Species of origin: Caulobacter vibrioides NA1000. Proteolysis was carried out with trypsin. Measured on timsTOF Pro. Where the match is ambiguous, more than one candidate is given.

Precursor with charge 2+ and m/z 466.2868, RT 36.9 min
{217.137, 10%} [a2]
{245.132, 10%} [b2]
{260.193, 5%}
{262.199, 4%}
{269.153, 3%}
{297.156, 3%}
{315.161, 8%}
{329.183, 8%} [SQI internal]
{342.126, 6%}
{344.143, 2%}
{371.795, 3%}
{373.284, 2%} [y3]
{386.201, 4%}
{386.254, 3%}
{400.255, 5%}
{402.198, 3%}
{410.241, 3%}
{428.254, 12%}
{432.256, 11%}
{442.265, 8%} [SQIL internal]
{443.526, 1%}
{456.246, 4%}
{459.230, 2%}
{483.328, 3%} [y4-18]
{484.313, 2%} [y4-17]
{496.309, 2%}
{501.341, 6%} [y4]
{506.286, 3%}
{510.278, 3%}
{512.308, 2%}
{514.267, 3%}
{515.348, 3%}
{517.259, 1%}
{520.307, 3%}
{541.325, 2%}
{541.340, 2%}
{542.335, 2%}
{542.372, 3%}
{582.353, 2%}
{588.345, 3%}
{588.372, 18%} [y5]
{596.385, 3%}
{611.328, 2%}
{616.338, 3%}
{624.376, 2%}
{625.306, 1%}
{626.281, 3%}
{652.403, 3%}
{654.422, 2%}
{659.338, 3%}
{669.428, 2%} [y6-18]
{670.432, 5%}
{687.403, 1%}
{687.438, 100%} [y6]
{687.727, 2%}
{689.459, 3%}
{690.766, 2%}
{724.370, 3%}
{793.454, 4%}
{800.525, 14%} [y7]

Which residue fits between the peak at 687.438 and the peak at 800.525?
The residue matching the gap of 113.087 is leucine or isoleucine (L/I), residue mass 113.084.

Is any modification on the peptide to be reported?
None.

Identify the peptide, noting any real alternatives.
{"MLVSQILK": "very strong"}